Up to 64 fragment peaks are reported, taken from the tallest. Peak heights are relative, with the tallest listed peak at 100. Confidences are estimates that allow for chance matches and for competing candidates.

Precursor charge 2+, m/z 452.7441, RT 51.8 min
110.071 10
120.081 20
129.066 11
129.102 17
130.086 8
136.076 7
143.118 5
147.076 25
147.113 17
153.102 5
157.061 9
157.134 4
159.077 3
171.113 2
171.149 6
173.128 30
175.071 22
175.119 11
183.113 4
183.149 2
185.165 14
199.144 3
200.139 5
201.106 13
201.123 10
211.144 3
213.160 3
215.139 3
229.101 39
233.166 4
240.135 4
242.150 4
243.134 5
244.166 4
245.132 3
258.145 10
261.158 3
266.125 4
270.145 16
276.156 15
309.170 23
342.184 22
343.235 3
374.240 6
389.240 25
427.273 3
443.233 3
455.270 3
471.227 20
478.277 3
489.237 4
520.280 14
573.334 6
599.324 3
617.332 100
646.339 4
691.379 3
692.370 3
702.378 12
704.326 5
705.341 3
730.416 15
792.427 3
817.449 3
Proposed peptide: SSLPMIEK (0.99)
PTMs: none | Calculated mass: 903.4736 Da | Mass error: +0.1 ppm | Bond coverage: 7 of 7 | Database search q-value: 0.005 | Measured neutral mass: 903.474 Da
Peak identities: y1 +K 147.11, y2 +E 276.16, y3 +I 389.24, y4 +M 520.28, y5 +P 617.33, y5++ 309.17, y6 +L 730.42, y7 +S 817.45, b2 +SS 175.07, y1-H2O 129.10, y1-NH3 130.09, y2-H2O 258.15, y5-H2O 599.32, b2-H2O 157.06, b3-H2O 270.15, a2 147.08, internal-SL-CO 173.13, internal-SL-H2O 183.11, internal-LP-CO 183.15, internal-PM-CO 201.11, internal-SL 201.12, internal-LP 211.14, internal-IE-CO 215.14, internal-PM 229.10, internal-IE 243.13, internal-MI 245.13, internal-LPM 342.18, internal-LPMI 455.27, internal-PMIE 471.23

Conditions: Protein digestion was performed with trypsin. These are HCD spectra acquired on Orbitrap Exploris 480.